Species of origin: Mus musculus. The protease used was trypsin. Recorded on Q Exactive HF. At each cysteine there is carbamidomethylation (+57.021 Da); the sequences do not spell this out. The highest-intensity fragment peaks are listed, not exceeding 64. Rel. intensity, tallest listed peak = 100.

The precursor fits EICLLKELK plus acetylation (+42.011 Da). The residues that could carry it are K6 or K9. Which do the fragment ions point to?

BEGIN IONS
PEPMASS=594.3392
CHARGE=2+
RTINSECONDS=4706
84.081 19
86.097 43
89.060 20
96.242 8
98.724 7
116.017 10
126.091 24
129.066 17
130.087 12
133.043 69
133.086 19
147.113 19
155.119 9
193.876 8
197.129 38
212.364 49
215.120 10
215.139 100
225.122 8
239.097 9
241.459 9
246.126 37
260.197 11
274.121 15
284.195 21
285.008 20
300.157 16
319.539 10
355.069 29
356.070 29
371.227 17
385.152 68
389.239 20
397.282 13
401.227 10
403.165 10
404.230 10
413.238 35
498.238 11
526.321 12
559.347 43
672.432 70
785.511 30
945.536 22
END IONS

Evidence: y1 at 147.113, y2 at 260.197 and y3 at 389.239. Fits K6. Does not fit K9. Localized to K6: EICLLK[Acetyl]ELK.

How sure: secure, 99%
Peak labels: 147.113 y1; 260.197 y2; 389.239 y3; 559.347 y4; 672.432 y5; 785.511 y6; 945.536 y7; 403.165 b3; 130.087 y1-NH3; 371.227 y3-H2O; 225.122 b2-H2O; 385.152 b3-H2O; 498.238 b4-H2O; 215.139 a2; 246.126 IC-CO internal; 274.121 IC internal; 284.195 LK[Acetyl] internal; 300.157 K[Acetyl]E internal; 397.282 LLK[Acetyl] internal; 413.238 LK[Acetyl]E internal; 526.321 LLK[Acetyl]E internal; 84.081 K-NH3 immonium; 86.097 L/I immonium; 126.091 K(ac)-NH3 immonium; 133.043 C(cam) immonium